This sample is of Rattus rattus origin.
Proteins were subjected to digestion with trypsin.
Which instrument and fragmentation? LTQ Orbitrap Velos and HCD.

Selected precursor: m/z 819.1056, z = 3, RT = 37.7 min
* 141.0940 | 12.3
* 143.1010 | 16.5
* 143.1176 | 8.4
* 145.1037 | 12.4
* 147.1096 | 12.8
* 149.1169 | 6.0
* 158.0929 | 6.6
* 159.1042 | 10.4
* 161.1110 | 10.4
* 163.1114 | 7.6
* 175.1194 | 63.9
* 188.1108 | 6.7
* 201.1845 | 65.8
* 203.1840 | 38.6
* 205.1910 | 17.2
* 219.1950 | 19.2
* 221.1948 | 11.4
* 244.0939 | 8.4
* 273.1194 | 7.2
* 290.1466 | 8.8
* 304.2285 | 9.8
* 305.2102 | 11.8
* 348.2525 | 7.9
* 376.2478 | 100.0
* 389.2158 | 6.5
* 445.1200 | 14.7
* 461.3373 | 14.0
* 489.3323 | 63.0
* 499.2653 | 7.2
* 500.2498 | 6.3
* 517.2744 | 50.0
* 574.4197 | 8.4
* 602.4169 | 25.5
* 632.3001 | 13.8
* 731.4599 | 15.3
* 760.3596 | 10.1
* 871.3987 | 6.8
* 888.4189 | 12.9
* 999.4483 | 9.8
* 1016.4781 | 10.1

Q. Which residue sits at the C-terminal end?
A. R (arginine).

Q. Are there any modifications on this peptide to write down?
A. Modified: yes (an iTRAQ 8-plex tag on the N-terminus, oxidation on M5 and an iTRAQ 8-plex tag on K7).

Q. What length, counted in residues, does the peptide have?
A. Number of residues: 15.

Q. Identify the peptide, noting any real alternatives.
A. [iTRAQ8plex]-ALIEM[Oxidation]EK[iTRAQ8plex]QQQDQVDR
Assignment confidence: near certain, 99%

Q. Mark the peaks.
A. y1-NH3 at 158.0929 | y1 at 175.1194 | internal QD at 244.0939 | y2-NH3 at 273.1194 | y2 at 290.1466 | tag ion at 305.2102 | a1 at 348.2525 | b1 at 376.2478 | y3 at 389.2158 | a2 at 461.3373 | b2 at 489.3323 | y4-H2O at 499.2653 | y4-NH3 at 500.2498 | y4 at 517.2744 | a3 at 574.4197 | b3 at 602.4169 | y5 at 632.3001 | b4 at 731.4599 | y6 at 760.3596 | y7-NH3 at 871.3987 | y7 at 888.4189 | y8-NH3 at 999.4483 | y8 at 1016.4781

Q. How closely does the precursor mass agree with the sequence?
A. The theoretical value, m/z 819.1072, yields a relative error of -2.0 ppm.

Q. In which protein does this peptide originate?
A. Non-POU domain-containing octamer-binding protein (Nono, Q5FVM4, Rattus norvegicus), residues 278 to 292 (shared; other genes: 1).